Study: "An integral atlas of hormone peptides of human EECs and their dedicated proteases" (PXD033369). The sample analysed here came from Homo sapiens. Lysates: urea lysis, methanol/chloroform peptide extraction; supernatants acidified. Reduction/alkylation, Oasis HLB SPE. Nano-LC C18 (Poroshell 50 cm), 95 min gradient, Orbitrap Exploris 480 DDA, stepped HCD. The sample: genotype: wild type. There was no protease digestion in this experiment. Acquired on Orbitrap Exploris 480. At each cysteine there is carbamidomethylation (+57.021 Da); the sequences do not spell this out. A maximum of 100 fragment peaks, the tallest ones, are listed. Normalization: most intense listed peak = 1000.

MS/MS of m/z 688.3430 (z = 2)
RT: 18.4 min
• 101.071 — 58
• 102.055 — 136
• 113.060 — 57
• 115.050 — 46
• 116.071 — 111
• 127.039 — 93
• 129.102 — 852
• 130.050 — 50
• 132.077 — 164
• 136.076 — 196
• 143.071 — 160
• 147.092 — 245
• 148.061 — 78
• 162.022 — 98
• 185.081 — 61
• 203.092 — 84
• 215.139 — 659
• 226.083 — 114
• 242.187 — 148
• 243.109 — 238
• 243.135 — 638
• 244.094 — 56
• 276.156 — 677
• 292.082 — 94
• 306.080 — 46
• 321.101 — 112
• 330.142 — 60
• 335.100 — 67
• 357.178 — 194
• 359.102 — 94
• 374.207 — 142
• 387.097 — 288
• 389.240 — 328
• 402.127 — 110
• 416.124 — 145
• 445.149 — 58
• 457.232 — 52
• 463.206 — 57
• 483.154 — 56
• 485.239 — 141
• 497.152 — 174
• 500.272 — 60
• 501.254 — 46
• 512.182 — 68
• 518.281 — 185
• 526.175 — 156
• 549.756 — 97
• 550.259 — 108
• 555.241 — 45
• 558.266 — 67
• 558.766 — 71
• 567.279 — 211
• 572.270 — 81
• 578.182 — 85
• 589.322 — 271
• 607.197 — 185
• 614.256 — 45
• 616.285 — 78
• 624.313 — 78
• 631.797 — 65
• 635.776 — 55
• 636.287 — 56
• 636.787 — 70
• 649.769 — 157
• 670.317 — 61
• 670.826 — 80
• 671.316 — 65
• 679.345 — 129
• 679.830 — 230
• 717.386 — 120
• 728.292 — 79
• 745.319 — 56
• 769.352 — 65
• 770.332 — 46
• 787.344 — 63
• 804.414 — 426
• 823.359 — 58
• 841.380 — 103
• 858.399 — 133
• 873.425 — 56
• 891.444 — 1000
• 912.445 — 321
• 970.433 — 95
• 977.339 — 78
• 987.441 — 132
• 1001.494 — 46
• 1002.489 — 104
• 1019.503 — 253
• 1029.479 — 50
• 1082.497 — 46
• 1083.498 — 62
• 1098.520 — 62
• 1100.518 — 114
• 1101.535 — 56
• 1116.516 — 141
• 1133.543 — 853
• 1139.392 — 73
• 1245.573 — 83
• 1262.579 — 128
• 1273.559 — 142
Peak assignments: y1 +E (148.061); y2 +K (276.156); y3 +L (389.240); y4 +E (518.281); y5 +A (589.322); y6 +Q (717.386); y7 +S (804.414); y8 +S (891.444); y9 +Q (1019.503); y10 +N (1133.543); y10(2+) (567.279); y11 +E (1262.579); y11(2+) (631.797); b2 +LE (243.135); b3 +N (357.178); b4 +Q (485.239); b5 +S (572.270); b8 +SQA (858.399); b9 +E (987.441); b10 +L (1100.518); y1-H2O (130.050); y4-H2O (500.272); y4-NH3 (501.254); y8-H2O (873.425); y9-H2O (1001.494); y9-NH3 (1002.489); y10-NH3 (1116.516); y10-H2O(2+) (558.266); y10-NH3(2+) (558.766); y11-NH3 (1245.573); b5-NH3 (555.241); b7-H2O (769.352); b7-NH3 (770.332); b8-NH3 (841.380); b10-NH3 (1083.498); a2 (215.139); parent-NH3(2+) (679.830); EN-H2O internal (226.083); LK internal (242.187); NQ internal (243.109); EN internal (244.094); NQS internal (330.142); immonium Q (101.071); immonium E (102.055)
Suggested sequence: LENQSSQAELKE (firm, 99%)
Modified residues: none
Elemental formula: C56H94N16O24
Mass error: +6.4 ppm
Share of listed intensity explained: 58%
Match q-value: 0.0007